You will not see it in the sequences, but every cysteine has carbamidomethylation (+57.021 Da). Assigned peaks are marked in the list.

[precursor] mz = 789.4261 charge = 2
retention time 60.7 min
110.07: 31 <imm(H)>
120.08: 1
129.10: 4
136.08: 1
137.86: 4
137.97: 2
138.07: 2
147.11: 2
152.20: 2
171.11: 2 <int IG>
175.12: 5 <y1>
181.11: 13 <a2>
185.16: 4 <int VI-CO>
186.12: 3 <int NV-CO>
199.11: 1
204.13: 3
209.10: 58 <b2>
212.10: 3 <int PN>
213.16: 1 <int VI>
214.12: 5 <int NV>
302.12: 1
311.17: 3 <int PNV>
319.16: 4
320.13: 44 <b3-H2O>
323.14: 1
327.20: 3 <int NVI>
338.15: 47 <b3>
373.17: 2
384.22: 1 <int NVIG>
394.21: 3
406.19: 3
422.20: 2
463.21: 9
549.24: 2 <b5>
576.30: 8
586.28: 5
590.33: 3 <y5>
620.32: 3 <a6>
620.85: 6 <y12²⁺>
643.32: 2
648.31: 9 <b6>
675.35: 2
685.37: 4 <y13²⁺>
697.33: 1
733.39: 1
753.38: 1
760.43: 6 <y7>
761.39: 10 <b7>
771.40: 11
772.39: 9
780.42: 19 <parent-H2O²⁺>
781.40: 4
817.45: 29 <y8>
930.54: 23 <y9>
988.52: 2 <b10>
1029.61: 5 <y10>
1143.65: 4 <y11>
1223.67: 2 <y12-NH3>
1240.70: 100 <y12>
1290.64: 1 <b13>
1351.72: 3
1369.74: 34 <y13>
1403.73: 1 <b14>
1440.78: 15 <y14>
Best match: HAEPNVIGGLSNTLR
Posterior probability: 99%
PTMs: none
Theoretical neutral mass: 1576.8322 Da
Mass error: +3.5 ppm
Cleavages seen: 11 of 14
Neutral mass: 1576.838 Da
Residues whose order the peaks leave open: G9-L10, S11-T13

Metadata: Digested with trypsin. Mass spectrometer Orbitrap Exploris 480, fragmentation HCD.